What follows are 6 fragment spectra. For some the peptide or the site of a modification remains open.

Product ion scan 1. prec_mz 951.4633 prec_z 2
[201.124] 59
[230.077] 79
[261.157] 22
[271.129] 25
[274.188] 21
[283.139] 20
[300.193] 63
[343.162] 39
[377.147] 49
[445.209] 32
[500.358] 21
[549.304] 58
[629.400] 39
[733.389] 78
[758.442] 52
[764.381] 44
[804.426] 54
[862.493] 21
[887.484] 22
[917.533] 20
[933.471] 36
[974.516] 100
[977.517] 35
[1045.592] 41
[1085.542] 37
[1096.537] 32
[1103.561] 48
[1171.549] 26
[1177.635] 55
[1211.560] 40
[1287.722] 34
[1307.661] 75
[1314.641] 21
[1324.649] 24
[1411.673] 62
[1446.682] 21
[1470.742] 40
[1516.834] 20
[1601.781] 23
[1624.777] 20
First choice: INDLFQSSYDILDGSSK, 60%
Fragment ions: 1171.549: y11, 1446.682: y13, 343.162: b3

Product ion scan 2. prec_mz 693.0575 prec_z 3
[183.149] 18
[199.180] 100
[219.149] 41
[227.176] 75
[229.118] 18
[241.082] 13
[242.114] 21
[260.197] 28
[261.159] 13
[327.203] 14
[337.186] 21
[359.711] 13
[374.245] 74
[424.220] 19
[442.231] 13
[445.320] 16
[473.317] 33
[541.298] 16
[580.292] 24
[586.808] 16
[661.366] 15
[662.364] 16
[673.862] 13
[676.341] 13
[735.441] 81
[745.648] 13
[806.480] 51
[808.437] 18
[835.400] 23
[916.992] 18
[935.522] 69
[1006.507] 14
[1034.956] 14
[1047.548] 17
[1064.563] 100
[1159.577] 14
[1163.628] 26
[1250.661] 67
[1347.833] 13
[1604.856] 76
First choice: LIFVPGSISVEEAFNTLIK, 99%
Mods: none | Calculated monoisotopic mass: 2076.1507 Da | Share of listed intensity explained: 73%
Fragment ions: 260.197: y2, 735.441: y6, 806.480: y7, 935.522: y8, 1064.563: y9, 1163.628: y10, 1250.661: y11, 1604.856: y15, 227.176: b2, 374.245: b3, 473.317: b4, 359.711: y6-NH3^2, 673.862: y12-NH3^2, 916.992: y17-H2O^2, 199.180: a2, 445.320: a4, 229.118: int(VE), 242.114: int(PGS), 261.159: int(IF), 442.231: int(PGSIS), 541.298: int(PGSISV)

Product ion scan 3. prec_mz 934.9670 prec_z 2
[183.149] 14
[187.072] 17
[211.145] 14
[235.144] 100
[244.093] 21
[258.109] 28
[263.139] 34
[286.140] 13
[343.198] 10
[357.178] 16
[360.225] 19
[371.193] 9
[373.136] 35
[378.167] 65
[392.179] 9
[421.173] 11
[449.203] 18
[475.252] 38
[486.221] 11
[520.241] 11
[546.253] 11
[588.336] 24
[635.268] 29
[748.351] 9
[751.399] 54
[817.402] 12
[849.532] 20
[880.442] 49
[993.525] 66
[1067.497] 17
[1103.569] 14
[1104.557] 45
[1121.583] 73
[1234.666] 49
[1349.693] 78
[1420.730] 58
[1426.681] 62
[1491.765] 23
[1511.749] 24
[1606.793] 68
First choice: YVDAADIQLEYLDNVK, 99%
Mods: none | Calculated monoisotopic mass: 1867.9204 Da | Share of listed intensity explained: 83%
Fragment ions: 360.225: y3, 475.252: y4, 588.336: y5, 751.399: y6, 880.442: y7, 993.525: y8, 1121.583: y9, 1234.666: y10, 1349.693: y11, 1420.730: y12, 1491.765: y13, 1606.793: y14, 263.139: b2, 378.167: b3, 449.203: b4, 520.241: b5, 635.268: b6, 748.351: b7, 343.198: y3-NH3, 1103.569: y9-H2O, 1104.557: y9-NH3, 235.144: a2, 187.072: int(DA), 258.109: int(DAA), 286.140: int(VDA), 357.178: int(DIQ), 371.193: int(QLE), 373.136: int(DAAD), 392.179: int(YLD)

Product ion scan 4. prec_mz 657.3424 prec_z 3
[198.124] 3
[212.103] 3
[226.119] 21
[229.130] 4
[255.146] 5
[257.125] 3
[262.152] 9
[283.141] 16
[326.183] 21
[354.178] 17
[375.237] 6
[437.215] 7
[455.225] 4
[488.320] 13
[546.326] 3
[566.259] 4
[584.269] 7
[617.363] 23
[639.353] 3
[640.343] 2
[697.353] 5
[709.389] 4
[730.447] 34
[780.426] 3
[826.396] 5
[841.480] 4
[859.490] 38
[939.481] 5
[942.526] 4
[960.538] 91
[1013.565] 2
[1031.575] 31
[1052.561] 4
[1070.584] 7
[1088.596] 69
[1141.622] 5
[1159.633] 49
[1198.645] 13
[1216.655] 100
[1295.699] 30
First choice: YVILQSDLEEAYATQVK, 90%
Mods: none | Calculated monoisotopic mass: 1969.0044 Da | Share of listed intensity explained: 5%
Fragment ions: 546.326: y5, 709.389: y6, 780.426: y7, 617.363: b5

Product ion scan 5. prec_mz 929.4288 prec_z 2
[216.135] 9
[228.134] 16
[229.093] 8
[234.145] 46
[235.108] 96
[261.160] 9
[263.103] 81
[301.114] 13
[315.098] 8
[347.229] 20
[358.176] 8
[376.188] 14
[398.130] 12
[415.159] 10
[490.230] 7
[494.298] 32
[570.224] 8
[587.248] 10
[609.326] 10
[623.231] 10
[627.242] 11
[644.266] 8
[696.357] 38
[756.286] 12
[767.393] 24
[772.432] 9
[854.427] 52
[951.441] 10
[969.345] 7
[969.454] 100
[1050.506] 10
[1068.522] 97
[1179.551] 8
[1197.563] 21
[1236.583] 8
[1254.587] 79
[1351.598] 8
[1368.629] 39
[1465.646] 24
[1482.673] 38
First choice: DFLNNGEVDSASDFISK, 99%
Mods: none | Calculated monoisotopic mass: 1856.8428 Da | Share of listed intensity explained: 93%
Fragment ions: 234.145: y2, 347.229: y3, 494.298: y4, 609.326: y5, 696.357: y6, 767.393: y7, 854.427: y8, 969.454: y9, 1068.522: y10, 1197.563: y11, 1254.587: y12, 1368.629: y13, 1482.673: y14, 263.103: b2, 376.188: b3, 490.230: b4, 216.135: y2-H2O, 951.441: y9-H2O, 1050.506: y10-H2O, 1179.551: y11-H2O, 1236.583: y12-H2O, 1351.598: y13-NH3, 1465.646: y14-NH3, 358.176: b3-H2O, 587.248: b5-NH3, 644.266: b6-NH3, 235.108: a2, 228.134: int(LN), 229.093: int(NN), 261.160: int(FL), 301.114: int(NGE), 415.159: int(NNGE)

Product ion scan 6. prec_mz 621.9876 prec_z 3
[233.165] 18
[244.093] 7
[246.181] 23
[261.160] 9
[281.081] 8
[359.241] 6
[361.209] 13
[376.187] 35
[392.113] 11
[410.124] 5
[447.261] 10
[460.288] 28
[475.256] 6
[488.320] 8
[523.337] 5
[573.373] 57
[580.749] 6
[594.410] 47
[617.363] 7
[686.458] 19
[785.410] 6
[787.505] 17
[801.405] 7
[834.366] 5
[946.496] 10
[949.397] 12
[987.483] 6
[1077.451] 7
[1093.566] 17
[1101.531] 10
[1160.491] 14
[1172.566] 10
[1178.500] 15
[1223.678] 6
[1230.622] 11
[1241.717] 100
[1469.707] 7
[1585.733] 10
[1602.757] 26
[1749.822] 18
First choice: KAEMETGSDQTILTLAR, 90%
Mods: none | Calculated monoisotopic mass: 1862.9408 Da | Share of listed intensity explained: 29%
Fragment ions: 359.241: y3, 460.288: y4, 573.373: y5, 686.458: y6, 787.505: y7, 834.366: b8, 949.397: b9, 1077.451: b10, 1178.500: b11, 1160.491: b11-H2O, 580.749: b11-H2O^2

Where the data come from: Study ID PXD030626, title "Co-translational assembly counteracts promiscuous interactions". The sample was sourced from Saccharomyces cerevisiae. The digesting enzyme was trypsin. Data were collected on Orbitrap Fusion Lumos. Peaks come from MaxQuant's processed lists, in which most multiply charged fragments are given as 1+.